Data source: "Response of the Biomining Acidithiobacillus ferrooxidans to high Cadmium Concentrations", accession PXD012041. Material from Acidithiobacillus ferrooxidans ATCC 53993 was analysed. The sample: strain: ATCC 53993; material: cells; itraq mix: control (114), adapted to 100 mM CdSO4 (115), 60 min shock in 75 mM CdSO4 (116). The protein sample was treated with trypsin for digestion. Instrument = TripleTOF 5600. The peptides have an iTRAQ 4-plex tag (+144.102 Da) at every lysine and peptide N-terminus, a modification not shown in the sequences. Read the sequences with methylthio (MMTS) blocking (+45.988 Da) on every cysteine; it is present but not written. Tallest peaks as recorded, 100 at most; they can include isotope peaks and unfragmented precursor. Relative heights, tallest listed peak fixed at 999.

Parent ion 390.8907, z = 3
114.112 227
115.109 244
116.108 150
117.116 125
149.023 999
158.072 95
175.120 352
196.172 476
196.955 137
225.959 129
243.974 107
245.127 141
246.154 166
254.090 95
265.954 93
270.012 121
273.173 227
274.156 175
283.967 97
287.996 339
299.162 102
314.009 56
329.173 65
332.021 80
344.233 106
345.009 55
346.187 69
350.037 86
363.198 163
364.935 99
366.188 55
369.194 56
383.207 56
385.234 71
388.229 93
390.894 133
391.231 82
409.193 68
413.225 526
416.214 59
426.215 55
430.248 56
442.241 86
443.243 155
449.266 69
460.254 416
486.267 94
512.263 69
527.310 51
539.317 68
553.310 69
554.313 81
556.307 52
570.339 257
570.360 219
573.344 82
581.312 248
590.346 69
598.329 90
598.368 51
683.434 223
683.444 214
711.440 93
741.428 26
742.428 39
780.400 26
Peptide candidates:
  ERPALPTSR (0.99)
Chemical formula: C47[13C]3H87N16[15N]O15 | Backbone bonds with an ion: 7 of 8 | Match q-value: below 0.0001 | Neutral mass: 1169.650 Da | Stretches of unproven order: T7-S8
Assignments: 175.120: y1, 363.198: y3, 460.254: y4, 573.344: y5, 741.428: y7, 449.266: y8^2, 274.156: b1, 430.248: b2, 527.310: b3, 711.440: b5, 245.127: y2-NH3, 442.241: y4-H2O, 556.307: y5-NH3, 413.225: b2-NH3, 581.312: b4-NH3, 246.154: a1, 683.434: a5, 114.112: reporter ion, 115.109: reporter ion, 116.108: reporter ion, 117.116: reporter ion